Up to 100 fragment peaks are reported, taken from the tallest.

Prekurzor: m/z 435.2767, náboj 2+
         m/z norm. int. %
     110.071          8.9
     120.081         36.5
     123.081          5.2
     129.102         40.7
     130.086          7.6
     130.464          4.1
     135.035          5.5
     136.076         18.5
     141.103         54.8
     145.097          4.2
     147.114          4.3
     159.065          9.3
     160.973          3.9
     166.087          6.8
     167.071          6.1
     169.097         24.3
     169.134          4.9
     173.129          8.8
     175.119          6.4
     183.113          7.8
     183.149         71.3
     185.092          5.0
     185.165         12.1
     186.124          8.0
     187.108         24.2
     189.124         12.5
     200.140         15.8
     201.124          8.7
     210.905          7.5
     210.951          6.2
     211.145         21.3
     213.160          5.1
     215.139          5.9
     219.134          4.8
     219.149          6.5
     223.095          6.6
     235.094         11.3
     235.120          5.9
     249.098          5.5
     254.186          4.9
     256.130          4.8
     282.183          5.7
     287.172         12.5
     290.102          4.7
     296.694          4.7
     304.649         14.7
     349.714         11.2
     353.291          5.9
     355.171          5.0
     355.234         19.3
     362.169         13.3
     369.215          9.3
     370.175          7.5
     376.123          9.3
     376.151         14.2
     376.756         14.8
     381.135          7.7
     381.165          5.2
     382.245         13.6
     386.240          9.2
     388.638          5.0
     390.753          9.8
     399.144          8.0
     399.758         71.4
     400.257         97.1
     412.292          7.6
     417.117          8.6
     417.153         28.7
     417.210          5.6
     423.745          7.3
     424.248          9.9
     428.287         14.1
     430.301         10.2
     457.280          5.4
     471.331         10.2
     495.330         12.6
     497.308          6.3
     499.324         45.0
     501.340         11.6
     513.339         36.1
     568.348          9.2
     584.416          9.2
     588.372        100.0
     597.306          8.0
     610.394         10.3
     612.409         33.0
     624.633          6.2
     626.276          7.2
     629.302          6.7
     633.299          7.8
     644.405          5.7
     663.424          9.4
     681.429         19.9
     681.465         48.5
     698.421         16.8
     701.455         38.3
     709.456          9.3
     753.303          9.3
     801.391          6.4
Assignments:
189.12: y2 +VA
430.30: y4 +KL
501.34: y5 +A
588.37: y6 +S
701.46: y7 +I
399.76: y8++ +P
169.10: b2 +AP
282.18: b3 +I
369.22: b4 +S
568.35: b6 +AK
681.43: b7 +L
390.75: b8++ +V
412.29: y4-H2O
663.42: b7-H2O
141.10: a2
254.19: a3
287.17: int. SAK
400.26: int. ISAK
497.31: int. PISAK
610.39: int. PISAKL
Leading candidate: APISAKLVA
Estimated confidence: 99%
Modified residues: none; Chemical formula: C40H72N10O11; Error: +0.7 ppm; Bond coverage: 8 of 8; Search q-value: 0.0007; Precursor neutral mass: 868.539 Da; Residues whose order the peaks leave open: none

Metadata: Sample origin: Homo sapiens. The sample: material: primary tumor tissue (colon); clinical group: colorectal adenocarcinoma; extract: HLA class I peptides (W6/32 immunoprecipitation). The peptides were measured without protease digestion. Mass spectrometer: Orbitrap Ascend.